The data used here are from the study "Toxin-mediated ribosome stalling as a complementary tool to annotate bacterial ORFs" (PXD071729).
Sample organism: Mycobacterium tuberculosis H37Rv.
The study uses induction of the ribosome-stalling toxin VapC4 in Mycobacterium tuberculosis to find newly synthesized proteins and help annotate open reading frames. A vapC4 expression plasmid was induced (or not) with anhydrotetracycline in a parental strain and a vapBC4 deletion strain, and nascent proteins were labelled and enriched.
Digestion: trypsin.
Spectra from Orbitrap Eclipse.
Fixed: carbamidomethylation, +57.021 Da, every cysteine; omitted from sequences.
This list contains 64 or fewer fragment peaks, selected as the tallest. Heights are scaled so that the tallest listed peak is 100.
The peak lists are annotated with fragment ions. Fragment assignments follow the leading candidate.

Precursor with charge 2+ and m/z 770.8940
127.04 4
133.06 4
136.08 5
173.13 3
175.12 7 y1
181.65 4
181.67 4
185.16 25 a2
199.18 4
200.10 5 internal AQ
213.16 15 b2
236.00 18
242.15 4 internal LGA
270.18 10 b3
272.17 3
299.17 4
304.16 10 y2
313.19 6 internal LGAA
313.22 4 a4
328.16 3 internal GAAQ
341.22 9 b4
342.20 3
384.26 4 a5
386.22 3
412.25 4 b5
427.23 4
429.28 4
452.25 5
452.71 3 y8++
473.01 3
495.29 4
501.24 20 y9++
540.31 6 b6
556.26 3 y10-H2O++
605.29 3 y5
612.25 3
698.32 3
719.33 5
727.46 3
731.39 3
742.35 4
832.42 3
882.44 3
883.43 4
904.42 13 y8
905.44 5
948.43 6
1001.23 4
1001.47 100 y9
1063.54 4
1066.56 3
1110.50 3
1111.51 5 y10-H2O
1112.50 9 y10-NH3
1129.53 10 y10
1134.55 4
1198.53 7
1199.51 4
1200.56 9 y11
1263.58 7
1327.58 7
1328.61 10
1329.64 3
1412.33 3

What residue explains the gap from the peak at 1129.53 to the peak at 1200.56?
The interval measures 71.03 and matches alanine (A), residue mass 71.04.

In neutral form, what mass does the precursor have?
1539.773 Da, found by subtracting 1.00728 from the m/z and multiplying the difference by 2.

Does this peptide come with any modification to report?
Nope.

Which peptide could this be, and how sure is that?
VLGAAQPPAMSVDER
Conf.: near certain

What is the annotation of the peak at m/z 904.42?
m/z 904.42 corresponds to y8, i.e. the last 8 residues (PAMSVDER), charge 1+.

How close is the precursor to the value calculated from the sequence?
Against the calculated m/z of 770.8930, the error is +1.2 ppm.

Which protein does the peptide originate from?
N5-carboxyaminoimidazole ribonucleotide synthase (purK, P9WHL9), residues 329 to 343.

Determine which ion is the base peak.
m/z 1001.47 is labelled y9, which refers to the last 9 residues (PPAMSVDER), charge 1+.